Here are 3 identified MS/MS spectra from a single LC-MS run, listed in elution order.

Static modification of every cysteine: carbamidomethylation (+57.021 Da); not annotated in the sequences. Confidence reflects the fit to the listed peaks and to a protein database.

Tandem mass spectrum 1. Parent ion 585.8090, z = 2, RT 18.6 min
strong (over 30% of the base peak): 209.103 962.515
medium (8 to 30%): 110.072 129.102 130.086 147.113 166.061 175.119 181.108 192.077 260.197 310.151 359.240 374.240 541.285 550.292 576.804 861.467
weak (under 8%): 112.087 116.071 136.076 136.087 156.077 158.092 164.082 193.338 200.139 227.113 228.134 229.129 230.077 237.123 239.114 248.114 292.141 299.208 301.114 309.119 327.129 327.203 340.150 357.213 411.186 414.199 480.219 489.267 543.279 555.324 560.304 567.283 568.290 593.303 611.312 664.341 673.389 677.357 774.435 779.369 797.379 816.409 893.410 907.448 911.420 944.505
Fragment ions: y1 (147.113), y2 (260.197), y3 (374.240), y4 (489.267), y5 (560.304), y6 (673.389), y7 (774.435), y8 (861.467), y9 (962.515), y10(2+) (550.292), b2 (209.103), b3 (310.151), b6 (611.312), b8 (797.379), b9 (911.420), y1-H2O (129.102), y1-NH3 (130.086), y3-NH3 (357.213), y5-NH3 (543.279), y9-H2O (944.505), y10-H2O(2+) (541.285), b3-H2O (292.141), b5-H2O (480.219), b6-H2O (593.303), b7-H2O (664.341), b8-H2O (779.369), b9-H2O (893.410), a2 (181.108), parent-H2O(2+) (576.804), internal-NI-CO (200.139), internal-NI (228.134), internal-DN (230.077), internal-HT (239.114), internal-ADN (301.114), internal-LADN (414.199), H immonium (110.072)
What it could be:
1. AHTSTLADNIK - 0.99
Modifications: none
Precursor neutral mass: 1169.603 Da
Order taken from the database: none

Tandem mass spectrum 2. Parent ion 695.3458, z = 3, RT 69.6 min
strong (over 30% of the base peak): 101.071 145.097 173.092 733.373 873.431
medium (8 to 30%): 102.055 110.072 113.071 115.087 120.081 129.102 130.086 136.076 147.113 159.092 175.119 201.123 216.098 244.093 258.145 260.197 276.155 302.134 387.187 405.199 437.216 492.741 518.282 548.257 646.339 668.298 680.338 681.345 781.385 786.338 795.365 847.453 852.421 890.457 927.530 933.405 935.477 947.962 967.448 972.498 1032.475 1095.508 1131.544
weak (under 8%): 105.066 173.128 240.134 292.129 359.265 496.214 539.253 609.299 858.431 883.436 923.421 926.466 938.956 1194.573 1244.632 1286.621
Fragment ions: y1 (147.113), y2 (276.155), y3 (405.199), y4 (518.282), y5 (646.339), y6 (733.373), y7 (890.457), b2 (173.092), b3 (302.134), b6 (668.298), b7 (781.385), b8 (852.421), b9 (967.448), b10 (1095.508), b10(2+) (548.257), b11 (1194.573), y1-H2O (129.102), y1-NH3 (130.086), y2-H2O (258.145), y3-H2O (387.187), y7-NH3 (873.431), y7-NH3(2+) (437.216), y8-NH3 (972.498), y11-NH3 (1286.621), y15-NH3(2+) (883.436), y16-NH3(2+) (947.962), b10-H2O(2+) (539.253), a2 (145.097), internal-SQ (216.098), internal-DQ (244.093), internal-ETQH (496.214), Q immonium (101.071), E immonium (102.055), H immonium (110.072)
What it could be:
1. TAETQHIADQVR[+0.9840]SQLEEK - 0.98
Modifications: citrullination on R12
Precursor neutral mass: 2083.016 Da
Order taken from the database: T1-A2, T4-H6

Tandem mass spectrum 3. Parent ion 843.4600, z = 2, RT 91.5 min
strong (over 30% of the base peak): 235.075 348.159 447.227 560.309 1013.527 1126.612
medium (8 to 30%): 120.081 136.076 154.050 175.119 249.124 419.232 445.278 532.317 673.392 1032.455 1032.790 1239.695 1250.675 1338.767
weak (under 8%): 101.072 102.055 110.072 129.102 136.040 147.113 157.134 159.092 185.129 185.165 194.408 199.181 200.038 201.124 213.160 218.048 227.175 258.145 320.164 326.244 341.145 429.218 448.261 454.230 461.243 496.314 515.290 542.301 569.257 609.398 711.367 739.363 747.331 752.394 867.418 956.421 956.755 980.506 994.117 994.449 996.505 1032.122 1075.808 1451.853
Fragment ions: y1 (147.113), y4 (445.278), y11 (1239.695), y12 (1338.767), y13 (1451.853), b2 (235.075), b3 (348.159), b4 (447.227), b5 (560.309), b6 (673.392), b9 (1013.527), b10 (1126.612), y1-H2O (129.102), y2-NH3 (258.145), b4-H2O (429.218), b5-CH4SO (496.314), b5-H2O (542.301), b6-CH4SO (609.398), b9-NH3 (996.505), a3 (320.164), a4 (419.232), a5 (532.317), internal-IV-CO (185.165), internal-LL-CO (199.181), internal-IV (213.160), internal-LL (227.175), internal-IVL (326.244), internal-PNE (341.145), internal-LPNE (454.230), internal-PNEID (569.257), Q immonium (101.072), E immonium (102.055)
What it could be:
1. SM[+15.9949]IVLLPNEIDGLQK - 0.99
Modifications: oxidation on M2
Precursor neutral mass: 1684.905 Da
Order taken from the database: S1-M2, P7-E9, G12-Q14

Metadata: This one is from Homo sapiens. Sample details: material: saliva; clinical group: healthy; fraction: 6. Fragmentation mode: HCD.